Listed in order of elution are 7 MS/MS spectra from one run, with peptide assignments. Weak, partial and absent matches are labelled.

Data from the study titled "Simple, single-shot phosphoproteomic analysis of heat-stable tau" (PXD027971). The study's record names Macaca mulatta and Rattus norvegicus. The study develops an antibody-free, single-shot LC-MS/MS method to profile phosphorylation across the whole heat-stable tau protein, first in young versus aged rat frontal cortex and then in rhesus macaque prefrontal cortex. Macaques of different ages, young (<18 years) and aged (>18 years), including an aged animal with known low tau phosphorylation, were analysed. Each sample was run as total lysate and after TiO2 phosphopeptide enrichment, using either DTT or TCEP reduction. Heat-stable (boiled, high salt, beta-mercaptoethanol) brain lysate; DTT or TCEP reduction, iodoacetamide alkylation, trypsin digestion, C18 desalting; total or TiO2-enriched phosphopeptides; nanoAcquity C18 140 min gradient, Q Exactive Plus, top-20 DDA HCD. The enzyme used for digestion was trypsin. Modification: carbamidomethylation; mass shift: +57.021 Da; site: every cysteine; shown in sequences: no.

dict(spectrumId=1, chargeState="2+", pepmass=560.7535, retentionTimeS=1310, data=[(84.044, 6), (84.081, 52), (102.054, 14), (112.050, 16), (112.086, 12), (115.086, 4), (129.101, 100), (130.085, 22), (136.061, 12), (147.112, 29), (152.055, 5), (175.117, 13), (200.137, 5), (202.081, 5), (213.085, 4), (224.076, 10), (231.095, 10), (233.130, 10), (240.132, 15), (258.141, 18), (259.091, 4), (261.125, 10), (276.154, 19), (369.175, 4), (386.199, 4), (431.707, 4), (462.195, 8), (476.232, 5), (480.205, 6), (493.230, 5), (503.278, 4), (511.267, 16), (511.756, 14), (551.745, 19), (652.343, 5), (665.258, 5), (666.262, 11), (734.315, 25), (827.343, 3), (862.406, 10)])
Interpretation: EEKEEAEEK, probability 90%
Monoisotopic mass: 1119.4932 Da | Precursor mass error: -0.6 ppm
Identified fragments: 147.112 (y_1), 276.154 (y_2), 476.232 (y_4), 734.315 (y_6), 862.406 (y_7), 431.707 (y_7²⁺), 259.091 (b_2), 129.101 (y_1-H2O), 130.085 (y_1-NH3), 258.141 (y_2-H2O), 369.175 (b_3-H2O), 827.343 (b_7-H2O), 102.054 (a_1), 231.095 (a_2), 551.745 (prec-H2O²⁺), 84.044 (imm(E-H2O)), 84.081 (imm(K-NH3))

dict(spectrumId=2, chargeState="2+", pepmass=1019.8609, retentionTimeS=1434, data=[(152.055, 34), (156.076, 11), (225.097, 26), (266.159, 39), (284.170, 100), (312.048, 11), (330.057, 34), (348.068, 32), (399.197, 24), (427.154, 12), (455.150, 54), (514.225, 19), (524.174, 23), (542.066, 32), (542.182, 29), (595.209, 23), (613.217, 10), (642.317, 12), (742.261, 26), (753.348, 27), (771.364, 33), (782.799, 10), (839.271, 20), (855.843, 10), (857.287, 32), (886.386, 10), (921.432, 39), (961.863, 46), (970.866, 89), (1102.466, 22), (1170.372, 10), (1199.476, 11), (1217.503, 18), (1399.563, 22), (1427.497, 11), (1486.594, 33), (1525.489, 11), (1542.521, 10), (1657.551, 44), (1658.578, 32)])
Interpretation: DDSHSAEDS(ph)EDEKDDHK, probability 99%
Monoisotopic mass: 2037.7073 Da | Precursor mass error: -0.0 ppm
Identified fragments: 284.170 (y_2), 399.197 (y_3), 514.225 (y_4), 642.317 (y_5), 771.364 (y_6), 886.386 (y_7), 455.150 (b_4), 542.182 (b_5), 613.217 (b_6), 742.261 (b_7), 857.287 (b_8), 1525.489 (b_13), 266.159 (y_2-H2O), 753.348 (y_6-H2O), 1199.476 (y_10-H3PO4), 1399.563 (y_12-H3PO4), 1486.594 (y_13-H3PO4), 855.843 (y_15-H3PO4²⁺), 524.174 (b_5-H2O), 595.209 (b_6-H2O), 839.271 (b_8-H2O), 1170.372 (b_11-H3PO4), 427.154 (a_4), 970.866 (prec-H3PO4²⁺), 225.097 (internal-SH)

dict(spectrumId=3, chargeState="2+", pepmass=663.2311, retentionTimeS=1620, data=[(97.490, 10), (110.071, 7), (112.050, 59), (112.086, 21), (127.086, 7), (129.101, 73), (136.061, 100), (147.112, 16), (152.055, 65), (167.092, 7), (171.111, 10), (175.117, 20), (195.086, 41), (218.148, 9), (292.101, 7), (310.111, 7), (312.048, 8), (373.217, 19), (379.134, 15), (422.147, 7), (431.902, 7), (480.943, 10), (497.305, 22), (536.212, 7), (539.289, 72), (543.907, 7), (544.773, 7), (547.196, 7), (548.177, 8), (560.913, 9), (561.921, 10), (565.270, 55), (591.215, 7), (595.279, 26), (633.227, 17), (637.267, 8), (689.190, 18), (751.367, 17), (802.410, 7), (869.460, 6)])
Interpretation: GHDS(ph)PDPS(ph)PTR, probability 90%
Monoisotopic mass: 1324.4486 Da | Precursor mass error: -0.7 ppm | Species: Rattus norvegicus
Identified fragments: 175.117 (y_1), 373.217 (y_3), 637.267 (y_5), 195.086 (b_2), 310.111 (b_3), 689.190 (b_6), 539.289 (y_5-H3PO4), 751.367 (y_7-H3PO4), 292.101 (b_3-H2O), 379.134 (b_4-H3PO4), 591.215 (b_6-H3PO4), 167.092 (a_2), 110.071 (imm(H)), 112.086 (imm(R-NH3))

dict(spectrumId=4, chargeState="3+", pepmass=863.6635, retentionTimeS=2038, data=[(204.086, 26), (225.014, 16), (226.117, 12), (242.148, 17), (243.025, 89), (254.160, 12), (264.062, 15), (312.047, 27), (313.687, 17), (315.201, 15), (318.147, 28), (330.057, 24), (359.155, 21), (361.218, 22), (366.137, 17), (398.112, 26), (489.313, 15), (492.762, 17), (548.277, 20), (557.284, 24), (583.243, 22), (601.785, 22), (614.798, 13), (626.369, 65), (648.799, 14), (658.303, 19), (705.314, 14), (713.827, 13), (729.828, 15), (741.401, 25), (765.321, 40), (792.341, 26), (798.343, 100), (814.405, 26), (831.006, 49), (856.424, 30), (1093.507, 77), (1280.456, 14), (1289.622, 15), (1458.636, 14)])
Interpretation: unassigned

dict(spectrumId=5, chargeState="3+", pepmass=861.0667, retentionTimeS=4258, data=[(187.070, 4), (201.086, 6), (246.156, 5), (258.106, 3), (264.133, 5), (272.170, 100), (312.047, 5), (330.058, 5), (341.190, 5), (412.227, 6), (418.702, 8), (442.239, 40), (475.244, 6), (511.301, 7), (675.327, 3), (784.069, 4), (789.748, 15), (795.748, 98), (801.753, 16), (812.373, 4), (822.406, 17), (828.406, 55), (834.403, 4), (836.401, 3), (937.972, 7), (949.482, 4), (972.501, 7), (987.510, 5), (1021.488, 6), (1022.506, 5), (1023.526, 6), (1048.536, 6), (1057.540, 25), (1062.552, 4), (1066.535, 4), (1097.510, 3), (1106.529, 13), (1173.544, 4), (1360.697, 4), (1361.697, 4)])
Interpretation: ARVDHGAEIITQS(ph)PSRSSVAS(ph)PR, probability 45% / ARVDHGAEIITQSPSRSS(ph)VAS(ph)PR, probability 15% / ARVDHGAEIITQSPS(ph)RSSVAS(ph)PR, probability 10% / ARVDHGAEIIT(ph)QSPSRSSVAS(ph)PR, probability 10%
Identified fragments, taking the likeliest candidate: 272.170 (y_2), 442.239 (b_4), 836.401 (b_8), 418.702 (b_8²⁺), 949.482 (b_9), 475.244 (b_9²⁺), 341.190 (y_3-H3PO4), 412.227 (y_4-H3PO4), 511.301 (y_5-H3PO4), 1021.488 (y_19-H3PO4²⁺), 1360.697 (b_13-H3PO4), 937.972 (b_18-H3PO4²⁺), 987.510 (b_19-H3PO4²⁺), 1106.529 (b_21-H3PO4²⁺), 828.406 (prec-H3PO4³⁺), 201.086 (internal-AE), 258.106 (internal-GAE), 1361.697 (b_13-H3PO4 13C)

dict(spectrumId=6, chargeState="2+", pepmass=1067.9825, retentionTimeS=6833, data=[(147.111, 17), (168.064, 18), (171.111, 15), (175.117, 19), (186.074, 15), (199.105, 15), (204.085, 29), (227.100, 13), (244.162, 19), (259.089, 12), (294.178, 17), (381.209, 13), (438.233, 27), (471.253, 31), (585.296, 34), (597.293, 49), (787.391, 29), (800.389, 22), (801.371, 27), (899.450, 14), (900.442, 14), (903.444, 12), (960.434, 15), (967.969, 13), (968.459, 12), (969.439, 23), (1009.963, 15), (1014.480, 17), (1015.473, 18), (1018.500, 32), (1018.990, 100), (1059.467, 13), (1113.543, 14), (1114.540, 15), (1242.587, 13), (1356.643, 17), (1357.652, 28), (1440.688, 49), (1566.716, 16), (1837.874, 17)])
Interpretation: no confident match

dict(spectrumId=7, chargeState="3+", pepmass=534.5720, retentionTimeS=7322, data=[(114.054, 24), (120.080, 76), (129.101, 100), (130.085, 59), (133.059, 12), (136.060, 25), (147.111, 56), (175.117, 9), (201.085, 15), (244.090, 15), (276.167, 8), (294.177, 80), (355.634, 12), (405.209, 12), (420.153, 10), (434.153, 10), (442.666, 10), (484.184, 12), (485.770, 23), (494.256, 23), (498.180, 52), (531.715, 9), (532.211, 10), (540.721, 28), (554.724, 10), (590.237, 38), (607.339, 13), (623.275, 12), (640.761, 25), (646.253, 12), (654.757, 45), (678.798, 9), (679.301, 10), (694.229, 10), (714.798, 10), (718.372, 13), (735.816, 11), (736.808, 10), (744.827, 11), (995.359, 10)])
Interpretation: not identified